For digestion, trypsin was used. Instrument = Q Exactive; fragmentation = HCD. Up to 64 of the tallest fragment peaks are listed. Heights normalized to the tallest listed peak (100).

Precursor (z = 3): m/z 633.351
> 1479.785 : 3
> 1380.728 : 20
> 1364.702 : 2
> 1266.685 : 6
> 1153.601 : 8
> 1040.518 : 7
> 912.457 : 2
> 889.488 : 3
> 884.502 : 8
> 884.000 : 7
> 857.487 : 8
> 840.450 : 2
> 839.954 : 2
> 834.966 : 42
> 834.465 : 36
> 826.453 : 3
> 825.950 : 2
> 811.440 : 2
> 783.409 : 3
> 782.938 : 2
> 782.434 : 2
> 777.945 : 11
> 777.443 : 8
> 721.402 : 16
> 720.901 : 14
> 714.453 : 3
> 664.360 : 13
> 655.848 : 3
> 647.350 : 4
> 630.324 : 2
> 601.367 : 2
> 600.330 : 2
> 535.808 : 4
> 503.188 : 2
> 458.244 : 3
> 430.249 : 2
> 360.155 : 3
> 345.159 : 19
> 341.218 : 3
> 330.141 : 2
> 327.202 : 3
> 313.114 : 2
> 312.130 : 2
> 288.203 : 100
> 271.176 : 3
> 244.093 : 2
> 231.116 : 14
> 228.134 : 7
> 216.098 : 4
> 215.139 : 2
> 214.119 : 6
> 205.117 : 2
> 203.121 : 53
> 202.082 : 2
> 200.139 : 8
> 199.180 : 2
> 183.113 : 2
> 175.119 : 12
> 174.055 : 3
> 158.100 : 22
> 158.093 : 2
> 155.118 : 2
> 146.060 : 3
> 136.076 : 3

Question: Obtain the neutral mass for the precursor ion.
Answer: The calculation (m/z − 1.00728) × 3 returns 1897.031 Da.

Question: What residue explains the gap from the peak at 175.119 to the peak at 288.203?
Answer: Subtraction gives 113.084, which matches the residue mass of leucine or isoleucine (L/I) (113.084).

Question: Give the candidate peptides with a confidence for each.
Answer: MVNLIQEGRPLPFDIR - very high, 99%

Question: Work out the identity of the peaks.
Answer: 288.20: y2 | 203.12: a2 | 834.97: y14^2 iso1 | 834.47: y14^2 | 345.16: b3 | 721.40: y12^2 iso1 | 720.90: y12^2 | 231.12: b2 | 664.36: y11^2 | 175.12: y1 | 777.95: y13^2 iso1 | 200.14: int NL-CO | 857.49: y7 | 884.50: y15^2 iso1 | 777.44: y13^2 | 228.13: int NL | 884.00: y15^2 | 214.12: int VN | 647.35: y5 | 535.81: y9^2 | 271.18: y2-NH3 | 826.45: y14-NH3^2 iso1 | 327.20: int VNL | 458.24: b4 | 341.22: int NLI | 360.16: int PFD | 655.85: y11-NH3^2 | 430.25: a4 | 825.95: y14-NH3^2 | 630.32: y5-NH3 | 600.33: y10^2 | 158.09: y1-NH3

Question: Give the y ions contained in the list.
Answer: y1, y2, y5, y7, y9, y10, y11, y12, y13, y14 and y15.

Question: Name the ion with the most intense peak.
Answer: m/z: 288.203 | Ion: y2 | Description: the last 2 residues (IR), charge 1+

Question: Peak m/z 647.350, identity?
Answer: The peak at m/z 647.350 is the ion y5, which here means the last 5 residues (PFDIR), charge 1+.